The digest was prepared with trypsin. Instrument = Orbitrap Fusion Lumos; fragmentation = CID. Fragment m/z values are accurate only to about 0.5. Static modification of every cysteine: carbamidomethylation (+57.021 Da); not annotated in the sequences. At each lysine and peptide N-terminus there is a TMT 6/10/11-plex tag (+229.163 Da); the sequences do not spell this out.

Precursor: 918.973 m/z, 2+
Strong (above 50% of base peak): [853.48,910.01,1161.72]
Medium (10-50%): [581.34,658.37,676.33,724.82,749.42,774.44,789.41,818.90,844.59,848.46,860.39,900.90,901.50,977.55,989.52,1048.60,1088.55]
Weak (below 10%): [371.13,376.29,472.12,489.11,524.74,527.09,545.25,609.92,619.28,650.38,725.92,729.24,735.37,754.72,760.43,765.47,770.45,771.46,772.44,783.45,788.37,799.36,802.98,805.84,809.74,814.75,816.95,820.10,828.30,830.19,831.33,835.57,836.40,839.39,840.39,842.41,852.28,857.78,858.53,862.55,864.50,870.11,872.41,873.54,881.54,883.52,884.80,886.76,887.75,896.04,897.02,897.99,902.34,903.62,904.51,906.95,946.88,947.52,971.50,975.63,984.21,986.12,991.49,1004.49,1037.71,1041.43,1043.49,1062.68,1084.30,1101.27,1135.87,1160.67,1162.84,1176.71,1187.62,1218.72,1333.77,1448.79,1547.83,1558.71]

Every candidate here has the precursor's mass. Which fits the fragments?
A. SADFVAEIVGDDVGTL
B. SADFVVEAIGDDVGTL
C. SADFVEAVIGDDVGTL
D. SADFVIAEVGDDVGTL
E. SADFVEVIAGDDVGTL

It's B: SADFVVEAIGDDVGTL. Matched b and y ions by option: 13 for A, 17 for B, 13 for C, 15 for D and 13 for E.

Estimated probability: 99%
Explained peaks: 619.28 -> y6, 650.38 -> b4, 658.37 -> y7-H2O, 676.33 -> y7, 749.42 -> b5, 771.46 -> y8-H2O, 789.41 -> y8, 842.41 -> y9-H2O, 848.46 -> b6, 860.39 -> y9, 910.01 -> precursor-H2O^2+, 971.50 -> y10-H2O, 977.55 -> b7, 989.52 -> y10, 1048.60 -> b8, 1088.55 -> y11, 1161.72 -> b9, 1162.84 -> b9 isotope, 1187.62 -> y12, 1218.72 -> b10, 1333.77 -> b11, 1448.79 -> b12, 1547.83 -> b13